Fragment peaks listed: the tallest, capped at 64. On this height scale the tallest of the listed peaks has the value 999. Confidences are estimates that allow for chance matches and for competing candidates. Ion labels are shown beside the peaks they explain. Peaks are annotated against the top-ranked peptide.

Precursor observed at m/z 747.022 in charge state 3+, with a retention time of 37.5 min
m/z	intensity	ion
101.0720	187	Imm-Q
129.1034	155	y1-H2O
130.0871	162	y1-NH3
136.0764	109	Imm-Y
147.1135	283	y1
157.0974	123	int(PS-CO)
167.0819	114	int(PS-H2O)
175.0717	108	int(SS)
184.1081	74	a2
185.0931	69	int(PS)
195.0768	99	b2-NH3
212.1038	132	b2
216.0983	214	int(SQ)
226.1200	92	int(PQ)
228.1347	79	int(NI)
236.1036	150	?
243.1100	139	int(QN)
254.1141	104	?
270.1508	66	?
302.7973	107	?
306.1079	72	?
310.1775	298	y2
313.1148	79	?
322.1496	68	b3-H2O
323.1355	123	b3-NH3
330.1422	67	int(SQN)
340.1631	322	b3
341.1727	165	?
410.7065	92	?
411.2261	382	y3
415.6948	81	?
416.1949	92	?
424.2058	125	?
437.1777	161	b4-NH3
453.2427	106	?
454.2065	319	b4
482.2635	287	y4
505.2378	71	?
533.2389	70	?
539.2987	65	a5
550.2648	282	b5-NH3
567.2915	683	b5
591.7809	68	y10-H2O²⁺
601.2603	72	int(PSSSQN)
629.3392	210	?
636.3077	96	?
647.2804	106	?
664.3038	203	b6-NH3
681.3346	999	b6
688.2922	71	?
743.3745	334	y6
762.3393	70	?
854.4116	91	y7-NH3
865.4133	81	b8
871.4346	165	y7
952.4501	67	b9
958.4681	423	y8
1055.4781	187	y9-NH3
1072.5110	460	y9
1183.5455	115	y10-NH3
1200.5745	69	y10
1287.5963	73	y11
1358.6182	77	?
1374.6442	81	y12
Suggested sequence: NPQNINPSSSQNSQNFATYK
Reliability: 0.99
PTMs: none
Chemical formula: C94H143N29O35
Calculated monoisotopic mass: 2238.0301 Da
Explained intensity: 81%
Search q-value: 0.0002
From protein: Glutamate receptor 2 (Gria2, P19491)
Residues: 851-870
Precursor neutral mass: 2238.044 Da
Order not fixed by the main ion series: N1-P2, P7-S8, N15-F16

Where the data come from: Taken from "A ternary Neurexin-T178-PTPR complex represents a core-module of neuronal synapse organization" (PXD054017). Species listed for the study: Mus musculus and Rattus norvegicus. Digestion was done with trypsin. Spectra were acquired by HCD fragmentation.